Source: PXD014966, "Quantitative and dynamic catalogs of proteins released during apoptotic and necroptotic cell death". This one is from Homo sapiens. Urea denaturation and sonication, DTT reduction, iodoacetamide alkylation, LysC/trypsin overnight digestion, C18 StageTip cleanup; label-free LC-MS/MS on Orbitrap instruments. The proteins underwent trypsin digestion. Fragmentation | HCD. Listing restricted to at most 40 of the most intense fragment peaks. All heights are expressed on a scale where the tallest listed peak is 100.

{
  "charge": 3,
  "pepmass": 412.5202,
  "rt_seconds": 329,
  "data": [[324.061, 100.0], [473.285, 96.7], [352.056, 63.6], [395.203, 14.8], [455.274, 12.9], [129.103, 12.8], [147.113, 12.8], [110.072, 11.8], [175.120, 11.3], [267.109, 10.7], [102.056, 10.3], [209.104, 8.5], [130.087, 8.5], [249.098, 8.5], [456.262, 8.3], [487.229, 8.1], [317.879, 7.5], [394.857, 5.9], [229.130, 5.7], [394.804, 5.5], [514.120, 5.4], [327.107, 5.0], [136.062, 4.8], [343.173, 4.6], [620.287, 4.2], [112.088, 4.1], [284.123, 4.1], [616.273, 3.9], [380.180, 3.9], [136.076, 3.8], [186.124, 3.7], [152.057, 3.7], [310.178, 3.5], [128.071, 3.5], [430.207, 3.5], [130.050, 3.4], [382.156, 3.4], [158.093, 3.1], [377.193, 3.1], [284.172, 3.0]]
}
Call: RADSGEEENTK (confidence 0.90)
Calculated mass: 1234.5426 Da
Error: -3.1 ppm
Matched intensity: 14%
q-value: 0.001
Species: Homo sapiens
Order taken from the database: R1-D3, E7-T10
What each peak is: 102.056 is imm(E); 112.088 is imm(R-NH3); 129.103 is y1-H2O; 130.087 is y1-NH3; 147.113 is y1; 343.173 is b3; 430.207 is b4; 487.229 is b5; 616.273 is b6; 620.287 is y5